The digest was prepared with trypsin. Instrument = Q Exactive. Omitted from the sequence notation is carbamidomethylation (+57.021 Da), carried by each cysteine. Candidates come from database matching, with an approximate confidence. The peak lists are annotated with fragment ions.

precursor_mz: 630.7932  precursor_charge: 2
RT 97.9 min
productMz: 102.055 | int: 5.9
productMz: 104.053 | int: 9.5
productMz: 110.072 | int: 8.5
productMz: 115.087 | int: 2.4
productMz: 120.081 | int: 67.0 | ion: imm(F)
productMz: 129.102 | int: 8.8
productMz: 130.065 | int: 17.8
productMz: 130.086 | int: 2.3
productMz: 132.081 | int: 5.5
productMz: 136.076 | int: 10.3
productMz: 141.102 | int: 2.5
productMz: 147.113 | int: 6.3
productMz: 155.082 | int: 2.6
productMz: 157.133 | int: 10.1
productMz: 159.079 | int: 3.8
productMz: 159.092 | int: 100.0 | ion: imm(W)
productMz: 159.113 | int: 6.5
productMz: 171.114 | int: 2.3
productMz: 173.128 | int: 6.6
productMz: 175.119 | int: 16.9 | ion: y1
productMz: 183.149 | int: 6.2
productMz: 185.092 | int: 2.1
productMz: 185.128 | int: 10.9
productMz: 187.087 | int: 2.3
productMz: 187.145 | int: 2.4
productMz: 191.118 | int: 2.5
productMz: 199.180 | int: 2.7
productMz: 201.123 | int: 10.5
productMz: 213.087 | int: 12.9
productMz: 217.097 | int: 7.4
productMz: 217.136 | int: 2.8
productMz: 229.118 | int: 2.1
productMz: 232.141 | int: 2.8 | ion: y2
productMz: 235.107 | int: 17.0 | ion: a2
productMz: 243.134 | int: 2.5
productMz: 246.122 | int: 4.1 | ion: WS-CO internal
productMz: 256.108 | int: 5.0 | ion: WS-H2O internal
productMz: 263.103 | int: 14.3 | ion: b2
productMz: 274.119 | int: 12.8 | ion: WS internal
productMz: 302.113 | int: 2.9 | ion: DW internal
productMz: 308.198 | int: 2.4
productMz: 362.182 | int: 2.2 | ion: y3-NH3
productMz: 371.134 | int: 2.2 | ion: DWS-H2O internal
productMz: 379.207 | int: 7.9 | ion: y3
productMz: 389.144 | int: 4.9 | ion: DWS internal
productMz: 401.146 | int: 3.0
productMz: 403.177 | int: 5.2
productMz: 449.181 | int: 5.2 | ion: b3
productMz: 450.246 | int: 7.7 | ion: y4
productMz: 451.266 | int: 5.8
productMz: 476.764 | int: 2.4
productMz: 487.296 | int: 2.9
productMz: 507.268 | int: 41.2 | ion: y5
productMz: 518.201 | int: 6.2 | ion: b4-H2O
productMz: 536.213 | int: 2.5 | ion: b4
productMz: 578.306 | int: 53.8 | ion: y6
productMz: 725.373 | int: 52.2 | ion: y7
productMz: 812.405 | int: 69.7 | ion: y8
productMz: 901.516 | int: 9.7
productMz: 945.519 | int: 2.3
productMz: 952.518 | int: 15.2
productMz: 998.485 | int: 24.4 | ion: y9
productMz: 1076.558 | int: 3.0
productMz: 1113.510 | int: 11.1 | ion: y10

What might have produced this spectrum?
FDWSFAGAFGR
Assignment confidence: firm
Other contenders: n/a

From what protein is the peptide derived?
Cytochrome c1 (F7D13_01000, A0ABX6EQI8, Methylocystis rosea), residues 59 to 69; it is shared, with other genes numbering 1.

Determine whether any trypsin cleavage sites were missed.
Missed cleavages: none.

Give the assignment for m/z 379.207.
mz=379.207; ion=y3; description=the last 3 residues (FGR), charge 1+